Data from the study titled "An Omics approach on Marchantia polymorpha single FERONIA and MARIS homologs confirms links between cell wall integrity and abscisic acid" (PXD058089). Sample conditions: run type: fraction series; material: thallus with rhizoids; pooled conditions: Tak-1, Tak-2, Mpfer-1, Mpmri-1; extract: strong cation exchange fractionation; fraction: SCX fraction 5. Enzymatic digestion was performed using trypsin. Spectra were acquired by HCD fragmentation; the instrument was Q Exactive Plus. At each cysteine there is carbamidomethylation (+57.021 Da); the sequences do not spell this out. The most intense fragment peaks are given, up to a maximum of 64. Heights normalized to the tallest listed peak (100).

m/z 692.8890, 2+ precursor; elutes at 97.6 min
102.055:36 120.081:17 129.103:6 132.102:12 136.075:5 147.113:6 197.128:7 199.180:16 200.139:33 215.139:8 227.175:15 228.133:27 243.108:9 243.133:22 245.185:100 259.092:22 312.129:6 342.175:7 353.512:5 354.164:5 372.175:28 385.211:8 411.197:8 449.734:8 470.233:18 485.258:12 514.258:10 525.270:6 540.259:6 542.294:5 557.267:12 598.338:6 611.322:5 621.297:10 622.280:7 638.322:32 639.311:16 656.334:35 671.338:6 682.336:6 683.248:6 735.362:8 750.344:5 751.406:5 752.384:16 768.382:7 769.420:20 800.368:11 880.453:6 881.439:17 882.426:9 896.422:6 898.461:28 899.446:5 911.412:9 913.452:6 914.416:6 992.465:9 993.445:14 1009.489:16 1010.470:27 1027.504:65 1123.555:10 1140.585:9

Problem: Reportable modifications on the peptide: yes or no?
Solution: Negative.

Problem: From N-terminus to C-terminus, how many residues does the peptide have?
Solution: Number of residues: 12.

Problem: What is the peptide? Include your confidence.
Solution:
1. NLNQSVLEEIIL, near certain, 99%

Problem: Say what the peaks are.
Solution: 132.102 is y(1), 245.185 is y(2), 228.133 is b(2), 342.175 is b(3), 470.233 is b(4), 557.267 is b(5), 656.334 is b(6), 769.420 is b(7), 898.461 is b(8), 1027.504 is b(9), 1140.585 is b(10), 227.175 is y(2)-H2O, 598.338 is y(5)-H2O, 638.322 is b(6)-H2O, 639.311 is b(6)-NH3, 751.406 is b(7)-H2O, 752.384 is b(7)-NH3, 880.453 is b(8)-H2O, 881.439 is b(8)-NH3, 1009.489 is b(9)-H2O, 1010.470 is b(9)-NH3, 1123.555 is b(10)-NH3, 200.139 is a(2), 215.139 is internal LE-CO, 243.108 is internal NQ, 243.133 is internal LE, 259.092 is internal EE, 354.164 is internal LEE-H2O, 372.175 is internal LEE, 485.258 is internal LEEI, 102.055 is imm(E)

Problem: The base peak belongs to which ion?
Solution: At m/z 245.185: y(2), corresponding to the last 2 residues (IL), charge 1+.

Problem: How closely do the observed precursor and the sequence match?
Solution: Error in ppm: +1.8 (calculated m/z 692.8877).

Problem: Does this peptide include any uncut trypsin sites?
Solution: The peptide contains none.